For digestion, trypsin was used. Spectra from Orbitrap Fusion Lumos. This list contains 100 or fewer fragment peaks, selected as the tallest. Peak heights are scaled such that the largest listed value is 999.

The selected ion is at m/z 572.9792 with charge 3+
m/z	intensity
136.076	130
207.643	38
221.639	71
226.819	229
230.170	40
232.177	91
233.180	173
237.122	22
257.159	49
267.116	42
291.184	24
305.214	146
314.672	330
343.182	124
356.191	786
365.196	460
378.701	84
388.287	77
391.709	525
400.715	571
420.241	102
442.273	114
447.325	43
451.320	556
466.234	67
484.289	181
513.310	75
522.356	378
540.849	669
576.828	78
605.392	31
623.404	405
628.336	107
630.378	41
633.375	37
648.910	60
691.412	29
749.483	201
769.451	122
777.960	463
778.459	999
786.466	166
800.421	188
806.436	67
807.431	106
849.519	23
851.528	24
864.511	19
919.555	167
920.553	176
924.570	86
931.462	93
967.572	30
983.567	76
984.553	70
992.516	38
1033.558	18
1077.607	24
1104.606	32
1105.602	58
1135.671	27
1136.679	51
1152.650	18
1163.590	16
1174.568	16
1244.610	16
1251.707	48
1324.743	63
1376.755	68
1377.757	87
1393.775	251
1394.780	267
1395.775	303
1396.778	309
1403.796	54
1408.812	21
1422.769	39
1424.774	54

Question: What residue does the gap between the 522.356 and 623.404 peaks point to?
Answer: A residue mass of 101.048, that of threonine (T), matches the observed gap of 101.048.

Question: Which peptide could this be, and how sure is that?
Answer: (tmtpro)-HADTAMYTAK(tmtpro)
Reliability: 0.99

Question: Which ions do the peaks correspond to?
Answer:
- b4-H2O^2, 356.191
- b5^2, 400.715
- y1, 451.320
- b5-H2O^2, 391.709
- b4^2, 365.196
- y3, 623.404
- y2, 522.356
- b3^2, 314.672
- b5, 800.421
- y4, 786.466
- tag ion, 305.214
- immonium Y, 136.076
- b1, 442.273
- b3, 628.336
- b6, 931.462
- b2, 513.310
- b1^2, 221.639
- b6^2, 466.234
- b2^2, 257.159
- y3-H2O, 605.392
Probable co-eluting peptide: (tmtpro)-DK(tmtpro)DGQLK(tmtpro) (3+), giving y4 749.483, y5 864.511, b3 967.572, b5 1152.650